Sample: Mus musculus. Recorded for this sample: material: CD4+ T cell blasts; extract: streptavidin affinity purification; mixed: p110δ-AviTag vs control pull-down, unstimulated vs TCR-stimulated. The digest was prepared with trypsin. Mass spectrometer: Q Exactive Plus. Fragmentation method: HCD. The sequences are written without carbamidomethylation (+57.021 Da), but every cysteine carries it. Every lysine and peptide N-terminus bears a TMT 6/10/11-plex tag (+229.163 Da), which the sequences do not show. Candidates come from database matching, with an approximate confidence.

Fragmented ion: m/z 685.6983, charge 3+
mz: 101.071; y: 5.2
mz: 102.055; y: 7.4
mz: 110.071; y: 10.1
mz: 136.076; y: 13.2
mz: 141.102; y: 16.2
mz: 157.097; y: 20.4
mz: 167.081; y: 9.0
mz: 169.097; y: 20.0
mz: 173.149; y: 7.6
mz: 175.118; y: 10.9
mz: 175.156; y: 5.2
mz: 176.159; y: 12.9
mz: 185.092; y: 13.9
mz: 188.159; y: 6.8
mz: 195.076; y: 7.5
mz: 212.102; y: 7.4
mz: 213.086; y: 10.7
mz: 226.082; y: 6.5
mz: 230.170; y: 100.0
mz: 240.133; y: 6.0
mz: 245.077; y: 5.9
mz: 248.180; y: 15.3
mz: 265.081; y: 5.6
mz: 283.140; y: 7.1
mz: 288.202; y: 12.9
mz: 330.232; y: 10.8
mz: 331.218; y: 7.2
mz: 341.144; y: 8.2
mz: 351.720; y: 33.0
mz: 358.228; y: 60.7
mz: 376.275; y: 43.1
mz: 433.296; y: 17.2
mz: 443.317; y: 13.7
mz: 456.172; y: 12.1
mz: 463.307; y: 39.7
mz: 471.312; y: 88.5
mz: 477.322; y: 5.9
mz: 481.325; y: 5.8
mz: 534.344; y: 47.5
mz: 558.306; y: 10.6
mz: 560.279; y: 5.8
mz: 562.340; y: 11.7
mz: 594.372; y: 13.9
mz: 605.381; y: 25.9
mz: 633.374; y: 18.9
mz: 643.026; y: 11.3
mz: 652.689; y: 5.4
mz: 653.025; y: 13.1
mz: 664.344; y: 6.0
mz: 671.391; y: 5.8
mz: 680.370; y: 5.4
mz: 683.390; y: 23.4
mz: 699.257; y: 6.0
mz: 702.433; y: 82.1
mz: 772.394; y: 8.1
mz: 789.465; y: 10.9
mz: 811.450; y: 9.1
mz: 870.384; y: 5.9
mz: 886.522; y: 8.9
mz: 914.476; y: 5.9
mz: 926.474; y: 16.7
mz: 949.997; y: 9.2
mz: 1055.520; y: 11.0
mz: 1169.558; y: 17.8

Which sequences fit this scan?
QIPDQDENPSPAASK (prob. 0.90)

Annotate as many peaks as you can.
101.07 is imm. Q; 102.06 is imm. E; 141.10 is PA-CO internal; 157.10 is PS-CO internal; 167.08 is PS-H2O internal; 169.10 is PA internal; 185.09 is PS internal; 212.10 is NP internal; 213.09 is PD internal; 230.17 is tag ion; 240.13 is PAA internal; 245.08 is DE internal; 330.23 is a1; 341.14 is PDQ internal; 351.72 is y5++; 358.23 is b1; 376.28 is y1; 443.32 is a2; 456.17 is PDQD internal; 463.31 is y2; 471.31 is b2; 534.34 is y3; 605.38 is y4; 683.39 is b4; 699.26 is PDQDEN internal; 702.43 is y5; 789.47 is y6; 811.45 is b5; 886.52 is y7; 926.47 is b6; 1055.52 is b7; 1169.56 is b8

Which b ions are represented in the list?
b1, b2, b4, b5, b6, b7 and b8.

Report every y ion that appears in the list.
y1, y2, y3, y4, y5, y6 and y7.